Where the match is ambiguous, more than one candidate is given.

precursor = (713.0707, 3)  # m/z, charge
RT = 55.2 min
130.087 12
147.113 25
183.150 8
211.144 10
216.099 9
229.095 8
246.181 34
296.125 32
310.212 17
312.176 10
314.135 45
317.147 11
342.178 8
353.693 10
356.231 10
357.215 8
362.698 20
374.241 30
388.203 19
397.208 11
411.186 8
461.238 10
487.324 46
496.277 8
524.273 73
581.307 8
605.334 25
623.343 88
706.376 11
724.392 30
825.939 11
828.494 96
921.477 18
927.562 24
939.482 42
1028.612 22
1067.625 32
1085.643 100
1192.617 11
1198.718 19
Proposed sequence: PSEPIVTSQLGTVNNIIQVK (0.99)
Modified residues: none
Monoisotopic mass: 2136.1790 Da
Error: +5.3 ppm
Explained intensity: 90%
Bonds covered: 14 of 19
Organism: Homo sapiens
Measured neutral mass: 2136.190 Da
Order not fixed by the main ion series: P1-E3, S8-Q9, N14-I16
Peaks accounted for:
y1 147.11
y2 246.18
y3 374.24
y4 487.32
y7 828.49
y8 927.56
y9 1028.61
y10 1085.64
y11 1198.72
b3 314.14
b4 411.19
b5 524.27
b6 623.34
b7 724.39
b9 939.48
y1-NH3 130.09
y3-H2O 356.23
y3-NH3 357.22
y10-H2O 1067.63
b3-H2O 296.13
b6-H2O 605.33
b7-H2O 706.38
b9-H2O 921.48
b12-H2O 1192.62
a5 496.28
int. PI-CO 183.15
int. PI 211.14
int. SQ 216.10
int. NN 229.10
int. PIV 310.21
int. TSQ 317.15
int. NNI 342.18

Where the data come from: Sample source (organism): Homo sapiens. Peptides were fragmented with HCD.